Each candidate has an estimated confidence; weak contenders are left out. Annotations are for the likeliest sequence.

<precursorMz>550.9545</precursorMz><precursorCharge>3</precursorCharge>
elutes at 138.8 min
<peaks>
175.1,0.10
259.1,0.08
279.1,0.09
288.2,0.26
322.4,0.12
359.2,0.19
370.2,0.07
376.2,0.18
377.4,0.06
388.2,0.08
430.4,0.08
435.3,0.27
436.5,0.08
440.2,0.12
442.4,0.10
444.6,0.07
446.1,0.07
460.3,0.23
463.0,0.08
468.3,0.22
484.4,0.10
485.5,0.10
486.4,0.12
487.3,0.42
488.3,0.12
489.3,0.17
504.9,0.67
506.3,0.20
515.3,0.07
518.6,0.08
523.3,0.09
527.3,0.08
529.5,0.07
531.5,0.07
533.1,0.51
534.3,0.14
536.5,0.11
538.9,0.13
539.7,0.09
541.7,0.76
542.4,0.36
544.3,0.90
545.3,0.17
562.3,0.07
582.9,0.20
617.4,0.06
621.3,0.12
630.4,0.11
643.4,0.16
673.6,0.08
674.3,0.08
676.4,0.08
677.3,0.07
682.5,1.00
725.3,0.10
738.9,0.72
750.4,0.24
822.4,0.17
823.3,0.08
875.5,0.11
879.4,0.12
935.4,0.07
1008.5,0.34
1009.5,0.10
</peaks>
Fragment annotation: 175.1 (y1+ +R), 288.2 (y2+ +I), 359.2 (y3+ +A), 487.3 (y4+ +Q), 544.3 (y5+ +G), 643.4 (y6+ +V), 322.4 (y6++), 750.4 (b4+), 879.4 (b5+ +E), 1008.5 (b6+ +E), 504.9 (b6++), 582.9 (b8++ +VG), 682.5 (b10++ +QA), 738.9 (b11++ +I), 527.3 (y5-NH3+), 442.4 (y8-H2O++), 488.3 (y4+ isotope), 545.3 (y5+ isotope), 1009.5 (b6+ isotope)
Match: (tmt)-YEVEEEVGQAIR
Probability: 0.99
Not ruled out: none
Modified residues: a TMT 6/10/11-plex tag on the N-terminus
Calculated monoisotopic mass: 1649.8464 Da
Matched intensity: 49%
Backbone bonds with an ion: 8 of 11
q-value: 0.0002
From protein: 3-alpha-hydroxysteroid dehydrogenase (Akr1c9, P23457)
Residues: 55-66
Precursor neutral mass: 1649.842 Da
Stretches of unproven order: Y1-E4

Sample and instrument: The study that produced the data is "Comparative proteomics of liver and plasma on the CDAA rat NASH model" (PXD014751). Species sampled: Rattus norvegicus. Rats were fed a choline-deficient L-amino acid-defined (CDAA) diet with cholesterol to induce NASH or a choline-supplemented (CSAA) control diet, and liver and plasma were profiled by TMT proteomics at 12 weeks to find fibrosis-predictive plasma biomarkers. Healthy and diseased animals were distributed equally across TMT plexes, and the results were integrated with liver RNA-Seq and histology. enzyme=trypsin. Fragmentation: CID; instrument: Orbitrap Fusion Lumos. MS2 resolution: low (0.5 m/z tolerance).